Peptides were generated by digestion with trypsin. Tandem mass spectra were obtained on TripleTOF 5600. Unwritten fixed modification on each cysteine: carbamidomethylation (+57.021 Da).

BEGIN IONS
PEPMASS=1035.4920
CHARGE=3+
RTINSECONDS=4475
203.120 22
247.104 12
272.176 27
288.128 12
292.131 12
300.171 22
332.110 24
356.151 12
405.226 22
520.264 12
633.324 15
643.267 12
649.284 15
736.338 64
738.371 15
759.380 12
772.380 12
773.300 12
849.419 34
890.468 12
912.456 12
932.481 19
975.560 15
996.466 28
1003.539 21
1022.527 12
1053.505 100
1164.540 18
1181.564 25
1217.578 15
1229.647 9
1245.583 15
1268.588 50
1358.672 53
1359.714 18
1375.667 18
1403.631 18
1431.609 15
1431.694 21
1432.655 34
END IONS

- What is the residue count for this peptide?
  Residues: 25.

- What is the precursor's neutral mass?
  Evaluating 3 × (m/z − 1.00728) gives 3103.454 Da.

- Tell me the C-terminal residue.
  Arginine, i.e. R.

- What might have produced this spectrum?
  LWFTLDRAPEEWEYSQGFISEDMVR - almost certain

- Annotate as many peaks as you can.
  1053.505 -> y9, 736.338 -> y6, 1358.672 -> b11, 1268.588 -> y11, 849.419 -> y7, 996.466 -> y8, 272.176 -> a2, 1181.564 -> y10, 332.110 -> int SED, 405.226 -> y3, 300.171 -> b2, 203.120 -> y3 2+, 1003.539 -> b8, 932.481 -> b7, 1164.540 -> y10-NH3, 520.264 -> y4, 1229.647 -> b10

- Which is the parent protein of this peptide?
  NADH-cytochrome b5 reductase (LOC110500004, A0A8C7Q8E5), residues 260 to 284.

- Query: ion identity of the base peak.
  m/z 1053.505 corresponds to y9, i.e. the last 9 residues (GFISEDMVR), charge 1+.

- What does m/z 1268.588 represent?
  You are looking at y11 at m/z 1268.588, which corresponds to the last 11 residues (SQGFISEDMVR), charge 1+.

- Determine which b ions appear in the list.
  b2, b7, b8, b10 and b11.